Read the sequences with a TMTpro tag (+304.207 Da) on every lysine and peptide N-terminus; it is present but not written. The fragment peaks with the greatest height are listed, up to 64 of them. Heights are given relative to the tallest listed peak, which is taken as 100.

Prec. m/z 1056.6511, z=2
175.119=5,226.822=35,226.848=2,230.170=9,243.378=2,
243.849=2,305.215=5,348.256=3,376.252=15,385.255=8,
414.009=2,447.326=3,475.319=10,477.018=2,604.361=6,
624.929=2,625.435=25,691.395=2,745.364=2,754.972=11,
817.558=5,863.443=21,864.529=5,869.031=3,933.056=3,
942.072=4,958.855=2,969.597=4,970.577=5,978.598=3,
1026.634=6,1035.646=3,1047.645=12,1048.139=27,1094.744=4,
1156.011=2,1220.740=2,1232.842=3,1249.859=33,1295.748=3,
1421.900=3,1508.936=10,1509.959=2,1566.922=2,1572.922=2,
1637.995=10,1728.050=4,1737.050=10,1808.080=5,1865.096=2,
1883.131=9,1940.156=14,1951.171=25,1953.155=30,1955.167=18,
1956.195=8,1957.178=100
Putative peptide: AVESGDKKPLR (confidence 99%)
PTMs: only the fixed ones
Molecular formula: C75[13C]21H165N19[15N]6O26
Calculated mass: 2111.2884 Da
Precursor mass error: -0.4 ppm
Intensity explained: 45%
Observed mass: 2111.288 Da
Fragment ions: 175.119 y1, 305.215 intact tag, 348.256 a1, 376.252 b1, 385.255 y3, 447.326 a2, 475.319 b2, 604.361 b3, 625.435 y5^2, 691.395 b4, 754.972 y8^2, 817.558 y4, 863.443 b6, 864.529 b8^2, 869.031 y10^2, 969.597 b10^2, 1047.645 p-H2O^2, 1048.139 p-NH3^2, 1232.842 y5-NH3, 1249.859 y5, 1295.748 b7, 1421.900 y7, 1508.936 y8, 1637.995 y9, 1728.050 b8, 1737.050 y10, 1808.080 b9-NH3

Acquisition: The digest was prepared with trypsin. Mass spectrometer used: Orbitrap Fusion Lumos.